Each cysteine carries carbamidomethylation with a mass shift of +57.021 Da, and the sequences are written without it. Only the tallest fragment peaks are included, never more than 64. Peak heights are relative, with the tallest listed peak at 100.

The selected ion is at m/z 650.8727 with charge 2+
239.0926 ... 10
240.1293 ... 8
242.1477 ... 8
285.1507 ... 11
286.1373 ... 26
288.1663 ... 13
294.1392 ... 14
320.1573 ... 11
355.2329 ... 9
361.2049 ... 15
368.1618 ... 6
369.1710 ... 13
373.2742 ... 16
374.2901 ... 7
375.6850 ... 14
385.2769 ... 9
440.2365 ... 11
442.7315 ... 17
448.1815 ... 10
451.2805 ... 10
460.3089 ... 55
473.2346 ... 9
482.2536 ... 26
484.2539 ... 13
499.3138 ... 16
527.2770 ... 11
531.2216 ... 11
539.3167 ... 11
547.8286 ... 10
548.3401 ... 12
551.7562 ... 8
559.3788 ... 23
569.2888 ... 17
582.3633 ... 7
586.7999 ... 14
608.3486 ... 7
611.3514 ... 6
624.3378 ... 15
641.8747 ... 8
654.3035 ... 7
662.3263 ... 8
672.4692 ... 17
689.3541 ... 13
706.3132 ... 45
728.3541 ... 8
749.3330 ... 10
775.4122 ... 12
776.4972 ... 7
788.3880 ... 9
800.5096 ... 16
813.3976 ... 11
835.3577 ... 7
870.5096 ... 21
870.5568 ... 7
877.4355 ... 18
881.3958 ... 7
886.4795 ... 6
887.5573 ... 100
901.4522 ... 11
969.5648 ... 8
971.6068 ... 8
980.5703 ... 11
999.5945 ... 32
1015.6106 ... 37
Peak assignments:
- y3, 373.2742
- y4, 460.3089
- y5, 559.3788
- y6, 672.4692
- y7, 800.5096
- y8, 887.5573
- y9, 1015.6106
- b3, 286.1373
- y8-17, 870.5096
- y9-18^2+, 499.3138
- parent-18^2+, 641.8747
Interpretation: GDLQSQIVSLLK
Conf.: confident, 99%
Other candidates: none
Modified residues: none; Formula: C57H101N15O19; Mass error: -6.9 ppm; Backbone bonds with an ion: 7 of 11; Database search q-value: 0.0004; Source protein: Collagen alpha-3(VI) chain (Col6a3, E9PWQ3); Position in protein: 1002-1013; Organism: Mus musculus; Observed mass: 1299.731 Da

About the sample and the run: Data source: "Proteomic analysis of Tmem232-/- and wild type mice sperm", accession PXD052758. Material from Mus musculus was analysed. Proteins were proteolysed with trypsin. Data acquired on timsTOF Pro. The peak lists were processed by MaxQuant, which moves fragments of known charge to their 1+ m/z.